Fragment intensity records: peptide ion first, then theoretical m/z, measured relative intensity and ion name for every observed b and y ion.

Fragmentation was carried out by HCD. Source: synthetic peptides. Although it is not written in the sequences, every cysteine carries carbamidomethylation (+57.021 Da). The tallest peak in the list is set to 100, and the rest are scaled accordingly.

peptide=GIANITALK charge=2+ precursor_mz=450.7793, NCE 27
• 147.113 → 5 <y1>
• 171.113 → 29 <b2>
• 242.150 → 5 <b3>
• 260.197 → 4 <y2>
• 273.186 → 1 <y5²⁺>
• 330.208 → 1 <y6²⁺>
• 331.234 → 6 <y3>
• 356.193 → 2 <b4>
• 365.727 → 3 <y7²⁺>
• 422.269 → 1 <y8²⁺>
• 432.282 → 15 <y4>
• 469.277 → 1 <b5>
• 545.366 → 11 <y5>
• 570.325 → 1 <b6>
• 641.362 → 1 <b7>
• 659.409 → 25 <y6>
• 730.446 → 100 <y7>
• 754.446 → 1 <b8>

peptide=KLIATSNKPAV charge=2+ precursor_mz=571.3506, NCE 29
• 118.086 → 2 <y1>
• 189.123 → 4 <y2>
• 242.186 → 39 <b2>
• 286.176 → 100 <y3>
• 355.270 → 44 <b3>
• 358.701 → 1 <y7²⁺>
• 394.219 → 1 <y8²⁺>
• 414.271 → 10 <y4>
• 426.307 → 22 <b4>
• 428.766 → 1 <b8²⁺>
• 450.761 → 2 <y9²⁺>
• 477.293 → 14 <b9²⁺>
• 507.303 → 1 <y10²⁺>
• 512.811 → 24 <b10²⁺>
• 527.355 → 10 <b5>
• 528.314 → 4 <y5>
• 614.387 → 3 <b6>
• 615.346 → 20 <y6>
• 716.394 → 20 <y7>
• 728.430 → 6 <b7>
• 787.431 → 33 <y8>
• 856.525 → 24 <b8>
• 900.515 → 39 <y9>
• 1013.599 → 12 <y10>
• 1024.615 → 1 <b10>

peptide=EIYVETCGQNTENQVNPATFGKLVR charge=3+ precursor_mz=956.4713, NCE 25
• 175.119 → 13 <y1>
• 243.134 → 35 <b2>
• 406.197 → 39 <b3>
• 494.801 → 21 <y9²⁺>
• 505.266 → 13 <b4>
• 551.822 → 10 <y10²⁺>
• 634.308 → 9 <b5>
• 894.474 → 23 <y16²⁺>
• 958.503 → 16 <y17²⁺>
• 987.014 → 36 <y18²⁺>
• 988.594 → 30 <y9>
• 1067.029 → 39 <y19²⁺>
• 1102.637 → 19 <y10>
• 1117.553 → 78 <y20²⁺>
• 1182.074 → 100 <y21²⁺>
• 1231.608 → 34 <y22²⁺>
• 1313.140 → 15 <y23²⁺>

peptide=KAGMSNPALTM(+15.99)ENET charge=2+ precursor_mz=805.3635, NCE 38
• 120.066 → 24 <y1>
• 200.139 → 13 <b2>
• 257.161 → 5 <b3>
• 343.668 → 12 <b7²⁺>
• 379.187 → 8 <b8²⁺>
• 388.201 → 13 <b4>
• 475.233 → 13 <b5>
• 486.253 → 5 <b10²⁺>
• 589.276 → 100 <b6>
• 686.329 → 6 <b7>
• 757.366 → 57 <b8>
• 870.450 → 47 <b9>
• 971.498 → 19 <b10>

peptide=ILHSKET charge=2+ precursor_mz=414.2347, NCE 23
• 120.066 → 17 <y1>
• 227.175 → 28 <b2>
• 301.151 → 100 <y5²⁺>
• 354.706 → 10 <b6²⁺>
• 357.693 → 38 <y6²⁺>
• 364.234 → 13 <b3>
• 377.203 → 11 <y3>
• 464.235 → 36 <y4>
• 579.361 → 4 <b5>
• 601.294 → 83 <y5>
• 708.404 → 6 <b6>
• 714.378 → 49 <y6>

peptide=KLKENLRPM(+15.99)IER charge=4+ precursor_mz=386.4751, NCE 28
• 175.119 → 15 <y1>
• 242.186 → 7 <b2>
• 304.162 → 9 <y2>
• 331.171 → 9 <y5²⁺>
• 409.221 → 16 <y6²⁺>
• 417.246 → 9 <y3>
• 434.571 → 23 <y10³⁺>
• 465.763 → 23 <y7²⁺>
• 472.266 → 100 <y11³⁺>
• 522.785 → 19 <y8²⁺>
• 587.306 → 63 <y9²⁺>
• 651.353 → 19 <y10²⁺>
• 661.334 → 4 <y5>

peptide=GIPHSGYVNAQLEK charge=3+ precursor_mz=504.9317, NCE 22
• 147.113 → 8 <y1>
• 171.113 → 17 <b2>
• 259.153 → 2 <y4²⁺>
• 268.166 → 2 <b3>
• 276.155 → 2 <y2>
• 351.693 → 5 <y6²⁺>
• 356.674 → 3 <b7²⁺>
• 389.239 → 2 <y3>
• 401.227 → 5 <y7²⁺>
• 406.208 → 4 <b8²⁺>
• 463.230 → 5 <b9²⁺>
• 498.749 → 3 <b10²⁺>
• 517.298 → 7 <y4>
• 588.335 → 14 <y5>
• 619.320 → 5 <b12²⁺>
• 623.315 → 4 <y11²⁺>
• 671.841 → 100 <y12²⁺>
• 702.378 → 27 <y6>
• 712.341 → 19 <b7>
• 801.446 → 3 <y7>
• 811.410 → 7 <b8>

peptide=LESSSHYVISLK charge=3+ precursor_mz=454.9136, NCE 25
• 147.113 → 5 <y1>
• 243.134 → 16 <b2>
• 260.197 → 2 <y2>
• 321.148 → 1 <b6²⁺>
• 330.166 → 1 <b3>
• 347.229 → 4 <y3>
• 361.726 → 1 <y6²⁺>
• 402.680 → 1 <b7²⁺>
• 430.255 → 5 <y7²⁺>
• 452.214 → 1 <b8²⁺>
• 460.313 → 3 <y4>
• 473.771 → 6 <y8²⁺>
• 517.287 → 7 <y9²⁺>
• 559.381 → 4 <y5>
• 560.803 → 100 <y10²⁺>
• 625.325 → 43 <y11²⁺>
• 641.289 → 1 <b6>
• 722.445 → 7 <y6>
• 804.352 → 1 <b7>
• 859.504 → 2 <y7>
• 903.421 → 1 <b8>
• 946.536 → 1 <y8>
• 1016.505 → 1 <b9>
• 1033.568 → 1 <y9>
• 1103.537 → 1 <b10>

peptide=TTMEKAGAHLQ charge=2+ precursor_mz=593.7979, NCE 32
• 147.076 → 19 <y1>
• 203.103 → 75 <b2>
• 260.160 → 12 <y2>
• 397.219 → 22 <y3>
• 463.186 → 11 <b4>
• 464.221 → 100 <b9²⁺>
• 492.750 → 23 <y9²⁺>
• 520.763 → 40 <b10²⁺>
• 525.278 → 12 <y5>
• 543.274 → 15 <y10²⁺>
• 596.315 → 30 <y6>
• 662.318 → 9 <b6>
• 724.410 → 37 <y7>
• 790.376 → 37 <b8>
• 853.453 → 48 <y8>
• 927.435 → 52 <b9>
• 984.493 → 40 <y9>

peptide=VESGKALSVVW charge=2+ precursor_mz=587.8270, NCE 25
• 205.097 → 100 <y1>
• 229.118 → 25 <b2>
• 304.166 → 39 <y2>
• 316.150 → 1 <b3>
• 386.714 → 1 <b8²⁺>
• 403.234 → 1 <y3>
• 436.248 → 11 <b9²⁺>
• 485.782 → 5 <b10²⁺>
• 490.266 → 2 <y4>
• 501.267 → 3 <b5>
• 572.304 → 4 <b6>
• 685.388 → 13 <b7>
• 772.420 → 14 <b8>
• 859.504 → 3 <y8>
• 871.488 → 81 <b9>
• 946.536 → 31 <y9>
• 970.557 → 84 <b10>
• 1075.578 → 4 <y10>